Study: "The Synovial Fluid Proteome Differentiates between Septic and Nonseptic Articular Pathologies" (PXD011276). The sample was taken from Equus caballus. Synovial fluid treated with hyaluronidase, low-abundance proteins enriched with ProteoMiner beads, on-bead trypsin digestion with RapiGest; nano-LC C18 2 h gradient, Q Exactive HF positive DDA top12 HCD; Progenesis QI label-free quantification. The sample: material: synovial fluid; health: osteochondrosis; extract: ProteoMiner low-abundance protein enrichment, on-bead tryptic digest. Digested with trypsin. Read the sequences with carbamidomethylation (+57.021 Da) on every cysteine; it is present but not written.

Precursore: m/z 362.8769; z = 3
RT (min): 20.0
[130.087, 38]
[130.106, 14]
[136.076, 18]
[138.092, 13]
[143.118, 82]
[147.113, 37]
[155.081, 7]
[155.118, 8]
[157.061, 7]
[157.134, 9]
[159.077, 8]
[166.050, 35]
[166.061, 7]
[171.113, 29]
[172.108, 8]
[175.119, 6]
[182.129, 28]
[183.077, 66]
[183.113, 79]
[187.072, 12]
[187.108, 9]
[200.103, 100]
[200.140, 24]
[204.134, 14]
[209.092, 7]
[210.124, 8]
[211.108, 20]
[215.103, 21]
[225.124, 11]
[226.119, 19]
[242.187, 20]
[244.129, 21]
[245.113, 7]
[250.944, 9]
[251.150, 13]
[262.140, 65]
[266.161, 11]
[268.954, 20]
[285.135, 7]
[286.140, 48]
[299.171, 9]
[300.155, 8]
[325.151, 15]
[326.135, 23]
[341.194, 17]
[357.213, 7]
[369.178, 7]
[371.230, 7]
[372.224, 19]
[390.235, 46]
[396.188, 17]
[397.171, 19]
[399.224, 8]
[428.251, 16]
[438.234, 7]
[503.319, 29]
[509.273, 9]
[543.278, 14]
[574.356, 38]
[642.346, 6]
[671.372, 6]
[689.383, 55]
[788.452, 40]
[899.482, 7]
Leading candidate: VAQVDALKDK
ID confidence: almost certain, 99%
PTMs: none; Molecular formula: C47H83N13O16; Precursor error: +0.7 ppm; Bonds covered: 8 of 9; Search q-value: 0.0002; From protein: Cytokine like 1 (CYTL1, F6WCB7); Precursor neutral mass: 1085.609 Da
Fragment matches: 147.11 y1 | 262.14 y2 | 390.24 y3 | 503.32 y4 | 574.36 y5 | 689.38 y6 | 788.45 y7 | 171.11 b2 | 299.17 b3 | 130.09 y1-NH3 | 244.13 y2-H2O | 245.11 y2-NH3 | 372.22 y3-H2O | 187.11 y3-NH3++ | 671.37 y6-H2O | 899.48 y8-NH3 | 143.12 a2 | 286.14 int(VDA) | 300.16 int(DAL) | 357.21 int(LKD) | 399.22 int(VDAL) | 428.25 int(DALK)